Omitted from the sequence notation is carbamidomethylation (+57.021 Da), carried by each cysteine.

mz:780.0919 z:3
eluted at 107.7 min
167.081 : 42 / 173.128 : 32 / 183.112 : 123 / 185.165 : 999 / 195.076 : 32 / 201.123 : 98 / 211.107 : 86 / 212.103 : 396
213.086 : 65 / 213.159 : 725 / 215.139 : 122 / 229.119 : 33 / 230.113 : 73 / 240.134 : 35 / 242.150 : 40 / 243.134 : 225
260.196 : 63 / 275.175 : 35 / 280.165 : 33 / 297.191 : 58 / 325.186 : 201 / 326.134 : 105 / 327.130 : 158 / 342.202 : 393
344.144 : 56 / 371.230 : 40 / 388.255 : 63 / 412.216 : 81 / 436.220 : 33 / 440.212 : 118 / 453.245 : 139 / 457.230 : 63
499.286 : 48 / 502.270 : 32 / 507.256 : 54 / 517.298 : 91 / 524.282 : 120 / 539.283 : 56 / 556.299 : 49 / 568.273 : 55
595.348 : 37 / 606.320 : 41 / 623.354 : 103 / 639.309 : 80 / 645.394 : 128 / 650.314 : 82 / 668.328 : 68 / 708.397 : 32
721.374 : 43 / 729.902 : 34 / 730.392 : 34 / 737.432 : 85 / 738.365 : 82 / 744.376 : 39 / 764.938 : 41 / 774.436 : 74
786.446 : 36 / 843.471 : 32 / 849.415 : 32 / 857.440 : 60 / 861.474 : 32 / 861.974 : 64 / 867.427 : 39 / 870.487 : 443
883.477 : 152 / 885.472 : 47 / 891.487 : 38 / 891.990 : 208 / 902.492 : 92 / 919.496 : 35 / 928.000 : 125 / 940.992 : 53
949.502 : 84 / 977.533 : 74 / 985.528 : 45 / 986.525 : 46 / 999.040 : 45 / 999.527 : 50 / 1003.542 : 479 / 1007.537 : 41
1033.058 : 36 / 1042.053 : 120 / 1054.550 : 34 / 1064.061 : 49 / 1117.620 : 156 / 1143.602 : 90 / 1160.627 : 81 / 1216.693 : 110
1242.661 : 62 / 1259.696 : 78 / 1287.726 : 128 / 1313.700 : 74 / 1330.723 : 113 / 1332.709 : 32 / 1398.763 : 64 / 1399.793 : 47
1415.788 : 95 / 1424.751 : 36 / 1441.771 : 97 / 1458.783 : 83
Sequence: VLEVDPNIQAVR(cit)TQEKEQIK
Confidence: 0.95
Runners-up: VLEVDPNIQAVRTQ(deam)EKEQIK (confidence 0.05)
The site of the modification is ambiguous.
Modified residues: citrullination on R12
Chemical formula: C101H172N28O35
Backbone bonds with an ion: 17 of 19
Species: Homo sapiens
Order not fixed by the main ion series: V1-L2, I19-K20
Assigned peaks, taking the likeliest candidate: a2 = 185.165, internal EV-CO = 201.123, internal EV-H2O = 211.107, internal PN = 212.103, internal DP = 213.086, b2 = 213.159, internal LE-CO = 215.139, internal EV = 229.119, internal TQ = 230.113, internal IQ = 242.150, internal LE = 243.134, y2 = 260.196, internal PNI = 325.186, internal EVD-H2O = 326.134, internal DPN = 327.130, b3 = 342.202, internal EVD = 344.144, y3-NH3 = 371.230, y3 = 388.255, internal DPNI = 440.212, internal PNIQ = 453.245, internal LEVD = 457.230, y4-H2O = 499.286, y8^2 = 502.270, y4 = 517.298, internal PNIQA = 524.282, b5 = 556.299, internal PNIQAV = 623.354, y5 = 645.394, y12^2 = 729.902, y6 = 774.436, y13^2 = 786.446, y14^2 = 843.471, y15-NH3^2 = 883.477, y7-NH3 = 885.472, y15^2 = 891.990, y7 = 902.492, y16-NH3^2 = 940.992, y16^2 = 949.502, y8-H2O = 985.528, y8-NH3 = 986.525, y17^2 = 999.040, y8 = 1003.542, y18-H2O^2 = 1054.550, y9-NH3 = 1143.602, y9 = 1160.627, y10-NH3 = 1242.661, y10 = 1259.696, y11-NH3 = 1313.700, y11 = 1330.723, y12-NH3 = 1441.771, y12 = 1458.783

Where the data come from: Material from Homo sapiens was analysed. Method used for fragmentation: HCD.